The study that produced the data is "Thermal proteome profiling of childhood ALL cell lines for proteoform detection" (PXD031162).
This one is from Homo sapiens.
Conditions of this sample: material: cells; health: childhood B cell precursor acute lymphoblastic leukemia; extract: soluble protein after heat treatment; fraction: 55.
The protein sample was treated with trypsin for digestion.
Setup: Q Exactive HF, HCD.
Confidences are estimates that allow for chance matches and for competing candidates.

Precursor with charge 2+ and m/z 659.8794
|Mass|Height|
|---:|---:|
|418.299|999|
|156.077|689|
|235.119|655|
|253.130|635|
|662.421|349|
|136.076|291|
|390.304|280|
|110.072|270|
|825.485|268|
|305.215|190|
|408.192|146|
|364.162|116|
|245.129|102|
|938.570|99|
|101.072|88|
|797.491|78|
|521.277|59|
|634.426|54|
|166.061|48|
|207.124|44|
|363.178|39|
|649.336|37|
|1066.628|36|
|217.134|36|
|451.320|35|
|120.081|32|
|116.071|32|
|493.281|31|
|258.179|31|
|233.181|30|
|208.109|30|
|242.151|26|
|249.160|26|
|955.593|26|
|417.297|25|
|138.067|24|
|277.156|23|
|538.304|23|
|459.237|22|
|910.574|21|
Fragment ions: y_1 (156.08); y_2 (253.13); b_1 (418.30); b_3 (662.42); b_4 (825.49); b_5 (938.57); b_6 (1066.63); y_1-H2O (138.07); y_2-H2O (235.12); y_3-H2O (363.18); y_3-NH3 (364.16); a_1 (390.30); a_3 (634.43); a_4 (797.49); a_5 (910.57); int. PF-CO (217.13); int. LQ (242.15); int. PF (245.13); int. YL-CO (249.16); int. YL (277.16); int. PFY (408.19); int. PFYL (521.28); int. PFYLQ (649.34); Imm-Q (101.07); Imm-H (110.07); Imm-F (120.08); Imm-Y (136.08); cleaved tag (305.22)
Rank 1: [TMTpro]-IPFYLQPH
Certainty: high, 99%
Modifications: a TMTpro tag on the N-terminus | Calculated mass: 1317.7406 Da | Precursor error: +2.8 ppm | Bond coverage: 6 of 7 | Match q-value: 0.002 | From protein: WD repeat-containing protein 48 (WDR48, Q8TAF3) | Residues: 565-572 | Species: Homo sapiens | Order not shown by the fragments: P2-F3